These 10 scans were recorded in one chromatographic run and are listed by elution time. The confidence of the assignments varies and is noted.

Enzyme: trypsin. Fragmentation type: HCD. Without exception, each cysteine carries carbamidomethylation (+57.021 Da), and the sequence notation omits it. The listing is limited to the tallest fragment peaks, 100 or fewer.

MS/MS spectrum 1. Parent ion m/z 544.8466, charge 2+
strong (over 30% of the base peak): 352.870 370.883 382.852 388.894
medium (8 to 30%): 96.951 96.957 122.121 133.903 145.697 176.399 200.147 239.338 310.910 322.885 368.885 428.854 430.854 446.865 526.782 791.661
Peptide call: unidentified

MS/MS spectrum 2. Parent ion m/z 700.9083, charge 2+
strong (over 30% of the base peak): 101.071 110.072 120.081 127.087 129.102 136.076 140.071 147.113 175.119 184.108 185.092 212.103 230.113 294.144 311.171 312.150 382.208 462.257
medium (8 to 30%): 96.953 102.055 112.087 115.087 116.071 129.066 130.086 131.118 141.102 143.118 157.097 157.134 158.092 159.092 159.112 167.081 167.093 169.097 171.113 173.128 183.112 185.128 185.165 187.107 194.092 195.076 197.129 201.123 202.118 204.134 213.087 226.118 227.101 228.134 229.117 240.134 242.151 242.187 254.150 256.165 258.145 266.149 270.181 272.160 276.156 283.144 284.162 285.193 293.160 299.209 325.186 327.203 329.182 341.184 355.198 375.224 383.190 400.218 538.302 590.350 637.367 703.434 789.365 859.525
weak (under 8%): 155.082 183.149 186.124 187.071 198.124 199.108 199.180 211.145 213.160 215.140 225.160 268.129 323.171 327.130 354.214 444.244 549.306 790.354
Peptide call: not identified

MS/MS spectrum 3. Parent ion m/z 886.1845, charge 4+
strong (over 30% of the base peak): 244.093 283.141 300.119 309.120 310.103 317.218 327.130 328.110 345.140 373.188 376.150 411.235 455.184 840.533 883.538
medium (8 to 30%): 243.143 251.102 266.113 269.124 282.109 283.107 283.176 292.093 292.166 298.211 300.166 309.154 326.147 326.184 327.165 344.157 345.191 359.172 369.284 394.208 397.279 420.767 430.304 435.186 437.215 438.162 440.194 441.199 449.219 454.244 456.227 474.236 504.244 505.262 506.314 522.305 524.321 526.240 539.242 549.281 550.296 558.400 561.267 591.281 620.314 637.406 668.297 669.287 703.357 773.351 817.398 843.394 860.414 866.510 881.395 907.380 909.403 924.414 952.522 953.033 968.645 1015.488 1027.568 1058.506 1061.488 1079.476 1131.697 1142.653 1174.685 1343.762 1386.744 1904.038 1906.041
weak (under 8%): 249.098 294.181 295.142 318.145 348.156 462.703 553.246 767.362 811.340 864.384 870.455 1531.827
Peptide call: not identified

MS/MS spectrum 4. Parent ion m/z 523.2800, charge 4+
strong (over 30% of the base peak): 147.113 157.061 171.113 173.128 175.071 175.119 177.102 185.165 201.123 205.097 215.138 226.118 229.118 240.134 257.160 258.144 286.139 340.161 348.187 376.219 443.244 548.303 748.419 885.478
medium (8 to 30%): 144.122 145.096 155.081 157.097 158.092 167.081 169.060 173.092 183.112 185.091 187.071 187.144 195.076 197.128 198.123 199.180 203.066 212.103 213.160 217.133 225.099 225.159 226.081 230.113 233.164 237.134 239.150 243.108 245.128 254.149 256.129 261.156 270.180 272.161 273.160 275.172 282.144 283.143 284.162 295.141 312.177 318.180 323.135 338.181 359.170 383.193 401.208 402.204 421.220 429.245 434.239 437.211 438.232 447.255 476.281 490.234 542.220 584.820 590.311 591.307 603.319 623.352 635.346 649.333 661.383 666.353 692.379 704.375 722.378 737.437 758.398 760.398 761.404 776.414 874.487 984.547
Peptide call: no confident match

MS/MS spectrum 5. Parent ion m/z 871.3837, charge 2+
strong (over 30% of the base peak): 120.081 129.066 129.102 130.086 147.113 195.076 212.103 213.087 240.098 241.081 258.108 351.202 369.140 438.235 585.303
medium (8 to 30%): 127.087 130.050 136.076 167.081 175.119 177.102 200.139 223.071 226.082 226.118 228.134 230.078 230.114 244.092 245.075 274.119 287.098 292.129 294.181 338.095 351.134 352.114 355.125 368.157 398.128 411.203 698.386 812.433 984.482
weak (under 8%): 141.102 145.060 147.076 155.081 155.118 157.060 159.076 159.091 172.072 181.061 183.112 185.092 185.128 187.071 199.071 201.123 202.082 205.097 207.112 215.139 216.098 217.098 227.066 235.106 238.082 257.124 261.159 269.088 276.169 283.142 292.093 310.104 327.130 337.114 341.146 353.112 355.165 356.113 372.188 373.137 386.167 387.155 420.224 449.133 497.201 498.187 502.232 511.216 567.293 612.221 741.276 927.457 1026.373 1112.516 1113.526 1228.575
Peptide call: not identified

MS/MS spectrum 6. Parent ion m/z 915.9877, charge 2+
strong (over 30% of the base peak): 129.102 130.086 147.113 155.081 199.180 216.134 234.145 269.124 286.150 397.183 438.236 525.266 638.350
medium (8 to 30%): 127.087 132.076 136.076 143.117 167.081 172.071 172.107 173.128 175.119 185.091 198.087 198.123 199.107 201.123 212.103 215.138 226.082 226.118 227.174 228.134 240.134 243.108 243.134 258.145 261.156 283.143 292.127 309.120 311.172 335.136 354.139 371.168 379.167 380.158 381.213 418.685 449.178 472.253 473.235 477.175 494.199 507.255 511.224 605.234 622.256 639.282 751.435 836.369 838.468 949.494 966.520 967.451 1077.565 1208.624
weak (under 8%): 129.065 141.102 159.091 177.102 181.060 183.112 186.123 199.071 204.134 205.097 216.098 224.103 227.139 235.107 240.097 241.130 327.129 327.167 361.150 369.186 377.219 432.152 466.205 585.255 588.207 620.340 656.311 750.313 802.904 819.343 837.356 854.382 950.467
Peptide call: unidentified

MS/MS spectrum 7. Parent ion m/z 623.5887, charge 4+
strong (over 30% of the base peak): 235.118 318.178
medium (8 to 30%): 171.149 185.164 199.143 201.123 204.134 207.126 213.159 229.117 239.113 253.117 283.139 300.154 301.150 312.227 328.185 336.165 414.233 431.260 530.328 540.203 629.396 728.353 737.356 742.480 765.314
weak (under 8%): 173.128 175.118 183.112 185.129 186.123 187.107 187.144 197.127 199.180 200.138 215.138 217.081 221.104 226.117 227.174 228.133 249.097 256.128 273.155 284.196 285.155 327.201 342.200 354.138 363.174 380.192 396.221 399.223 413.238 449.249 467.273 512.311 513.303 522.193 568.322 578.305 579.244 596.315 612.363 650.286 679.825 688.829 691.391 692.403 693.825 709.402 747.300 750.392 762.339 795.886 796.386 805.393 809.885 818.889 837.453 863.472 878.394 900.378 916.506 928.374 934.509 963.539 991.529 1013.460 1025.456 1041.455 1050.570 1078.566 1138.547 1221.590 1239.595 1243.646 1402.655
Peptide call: no confident match

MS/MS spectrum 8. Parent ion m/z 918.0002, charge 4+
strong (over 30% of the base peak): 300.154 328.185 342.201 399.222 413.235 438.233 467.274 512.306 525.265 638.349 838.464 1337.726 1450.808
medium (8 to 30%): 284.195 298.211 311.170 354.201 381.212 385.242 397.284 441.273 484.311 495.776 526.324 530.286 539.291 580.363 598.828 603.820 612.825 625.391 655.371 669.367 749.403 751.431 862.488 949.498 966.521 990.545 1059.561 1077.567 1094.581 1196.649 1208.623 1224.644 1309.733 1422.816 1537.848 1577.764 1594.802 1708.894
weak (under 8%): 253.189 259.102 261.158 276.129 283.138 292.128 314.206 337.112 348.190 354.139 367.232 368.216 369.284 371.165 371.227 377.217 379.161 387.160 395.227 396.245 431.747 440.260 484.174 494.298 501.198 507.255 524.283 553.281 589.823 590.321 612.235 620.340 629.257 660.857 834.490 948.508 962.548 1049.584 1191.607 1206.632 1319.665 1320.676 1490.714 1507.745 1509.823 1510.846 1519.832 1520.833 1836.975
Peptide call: VLDLAIPVNRPGQIQSFLLSGNQNQQSILSGFSK 45% or VLDLAIPVNRPGQLQSFLLSGNQNQQSILSGFSK 45%
These differ only by I and L, which have the same mass.
Ions assigned (first sequence):
* 381.212 = y3
* 438.233 = y4
* 525.265 = y5
* 638.349 = y6
* 751.431 = y7
* 838.464 = y8
* 966.521 = y9
* 1094.581 = y10
* 1208.623 = y11
* 1507.745 = y14
* 328.185 = b3
* 441.273 = b4
* 512.306 = b5
* 625.391 = b6
* 507.255 = y5-H2O
* 620.340 = y6-H2O
* 948.508 = y9-H2O
* 949.498 = y9-NH3
* 1191.607 = y11-NH3
* 1319.665 = y12-NH3
* 1490.714 = y14-NH3
* 494.298 = b5-H2O
* 484.311 = a5
* 259.102 = SGN internal
* 261.158 = FL internal
* 283.138 = PGQ internal
* 292.128 = SGF internal
* 298.211 = LAI internal
* 300.154 = DLA internal
* 311.170 = PVN internal
* 314.206 = LLS internal
* 342.201 = LDL internal
* 348.190 = SFL internal
* 371.165 = QNQ internal
* 371.227 = LLSG internal
* 379.161 = SGFS internal
* 387.160 = SGNQ internal
* 413.235 = LDLA internal
* 467.274 = PVNR internal
* 524.283 = PGQIQ internal
* 1320.676 = y12-NH3 isotope

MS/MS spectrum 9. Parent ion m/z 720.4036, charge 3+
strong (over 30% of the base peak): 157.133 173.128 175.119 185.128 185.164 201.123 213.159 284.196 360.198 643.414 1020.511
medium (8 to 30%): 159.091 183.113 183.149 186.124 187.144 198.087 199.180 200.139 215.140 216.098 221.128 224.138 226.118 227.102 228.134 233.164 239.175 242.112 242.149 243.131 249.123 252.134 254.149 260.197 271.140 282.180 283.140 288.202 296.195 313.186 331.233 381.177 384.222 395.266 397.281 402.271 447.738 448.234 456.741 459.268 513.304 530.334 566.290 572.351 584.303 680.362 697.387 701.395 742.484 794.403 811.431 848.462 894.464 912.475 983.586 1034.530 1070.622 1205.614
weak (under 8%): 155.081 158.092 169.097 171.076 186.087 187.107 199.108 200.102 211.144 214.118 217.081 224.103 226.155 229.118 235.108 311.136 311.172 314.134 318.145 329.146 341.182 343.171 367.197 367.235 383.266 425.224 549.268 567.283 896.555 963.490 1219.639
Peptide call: none found

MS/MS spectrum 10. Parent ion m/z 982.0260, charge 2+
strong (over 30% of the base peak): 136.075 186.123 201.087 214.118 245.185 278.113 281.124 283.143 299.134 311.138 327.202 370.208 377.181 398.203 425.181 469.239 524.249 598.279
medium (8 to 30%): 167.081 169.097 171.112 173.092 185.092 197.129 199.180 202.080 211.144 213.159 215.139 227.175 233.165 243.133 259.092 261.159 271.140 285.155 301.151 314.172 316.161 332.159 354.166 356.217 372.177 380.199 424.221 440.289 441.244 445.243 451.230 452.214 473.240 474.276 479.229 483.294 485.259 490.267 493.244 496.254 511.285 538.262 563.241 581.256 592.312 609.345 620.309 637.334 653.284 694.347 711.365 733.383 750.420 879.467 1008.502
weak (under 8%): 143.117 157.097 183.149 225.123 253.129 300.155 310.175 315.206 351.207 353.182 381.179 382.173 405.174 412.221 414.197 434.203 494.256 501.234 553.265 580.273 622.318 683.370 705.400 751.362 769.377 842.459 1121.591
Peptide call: FYNVLIEELPSNVAELL 45% or FYNVIIEELPSNVAELL 45%
These differ only by I and L, which have the same mass.
Ions assigned (first sequence):
* 245.185 = y2
* 842.459 = y8
* 311.138 = b2
* 425.181 = b3
* 524.249 = b4
* 637.334 = b5
* 750.420 = b6
* 879.467 = b7
* 1008.502 = b8
* 1121.591 = b9
* 227.175 = y2-H2O
* 356.217 = y3-H2O
* 620.309 = b5-NH3
* 283.143 = a2
* 496.254 = a4
* 281.124 = PSN-H2O internal
* 285.155 = NVA internal
* 299.134 = PSN internal
* 300.155 = VAE internal
* 301.151 = SNV internal
* 314.172 = AEL internal
* 327.202 = NVL internal
* 354.166 = IEE-H2O internal
* 372.177 = IEE internal
* 377.181 = YNV internal
* 398.203 = PSNV internal
* 412.221 = LPSN internal
* 414.197 = NVAE internal
* 469.239 = PSNVA internal
* 485.259 = LIEE internal
* 490.267 = YNVL internal
* 598.279 = PSNVAE internal
* 136.075 = immonium Y